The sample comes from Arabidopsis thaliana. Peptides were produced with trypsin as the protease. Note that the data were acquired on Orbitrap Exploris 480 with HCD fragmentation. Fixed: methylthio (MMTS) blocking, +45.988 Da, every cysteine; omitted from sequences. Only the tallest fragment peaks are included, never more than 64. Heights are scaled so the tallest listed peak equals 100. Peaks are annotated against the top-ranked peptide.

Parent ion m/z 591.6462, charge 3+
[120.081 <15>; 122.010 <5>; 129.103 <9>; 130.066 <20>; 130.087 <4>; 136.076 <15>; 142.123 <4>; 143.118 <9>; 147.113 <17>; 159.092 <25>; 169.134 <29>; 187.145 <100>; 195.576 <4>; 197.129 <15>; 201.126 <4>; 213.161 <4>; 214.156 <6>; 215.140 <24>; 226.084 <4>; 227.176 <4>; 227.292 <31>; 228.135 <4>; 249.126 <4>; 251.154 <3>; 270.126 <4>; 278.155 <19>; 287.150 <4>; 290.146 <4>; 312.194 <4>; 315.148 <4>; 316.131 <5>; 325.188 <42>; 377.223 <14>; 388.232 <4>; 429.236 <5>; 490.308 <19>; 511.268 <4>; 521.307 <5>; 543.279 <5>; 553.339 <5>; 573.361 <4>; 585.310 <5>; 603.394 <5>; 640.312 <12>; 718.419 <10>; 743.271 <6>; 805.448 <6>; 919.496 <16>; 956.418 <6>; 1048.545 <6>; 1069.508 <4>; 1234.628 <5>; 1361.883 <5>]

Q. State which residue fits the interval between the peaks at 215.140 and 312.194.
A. The step is 97.054; proline (P) has residue mass 97.053 and matches it.

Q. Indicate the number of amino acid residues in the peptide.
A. The peptide is 15 residues long.

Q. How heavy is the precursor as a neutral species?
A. It comes to 1771.917 Da, via (m/z − 1.00728) × 3.

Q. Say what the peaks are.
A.
147.11,y(1) +K
278.16,y(2) +M
377.22,y(3) +V
490.31,y(4) +L
603.39,y(5) +I
718.42,y(6) +D
805.45,y(7) +S
919.50,y(8) +N
1048.55,y(9) +E
1234.63,y(10) +W
215.14,b(2) +TL
312.19,b(3) +P
129.10,y(1)-H2O
130.09,y(1)-NH3
197.13,b(2)-H2O
521.31,b(5)-H2O
187.15,a(2)
213.16,internal LV
227.18,internal IL
228.14,internal VQ
287.15,internal QW-CO
315.15,internal QW
316.13,internal WE
325.19,internal PVQ
429.24,internal SDIL
511.27,internal PVQW
640.31,internal PVQWE
159.09,imm. W

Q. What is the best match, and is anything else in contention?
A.
  TLPVQWENSDILVMK (0.99)

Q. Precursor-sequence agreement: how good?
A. We calculate m/z 591.6466, so the error is -0.6 ppm.

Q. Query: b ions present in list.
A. b2 and b3.